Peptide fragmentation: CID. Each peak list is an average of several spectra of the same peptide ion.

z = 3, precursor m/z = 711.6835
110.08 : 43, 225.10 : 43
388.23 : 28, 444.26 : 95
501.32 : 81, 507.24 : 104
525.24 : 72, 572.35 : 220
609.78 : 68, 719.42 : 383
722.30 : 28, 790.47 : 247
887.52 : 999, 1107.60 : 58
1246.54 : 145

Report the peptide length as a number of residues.
19 residues.

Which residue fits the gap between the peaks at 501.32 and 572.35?
The observed gap, 71.03, agrees with the residue mass of alanine (A), 71.04.

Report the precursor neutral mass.
M = (m/z − 1.00728) × 3 = 2132.029 Da.

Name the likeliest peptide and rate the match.
HSNSVKDEEGYPAFALVNR
Confidence: 99%
Lower-ranked matches: none in contention

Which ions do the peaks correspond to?
ion	m/z
b2	225.10
y3	388.23
y8^2	444.26
y4	501.32
b5-H2O	507.24
b5	525.24
y5	572.35
y6	719.42
y7	790.47
y8	887.52
y10	1107.60
b11	1246.54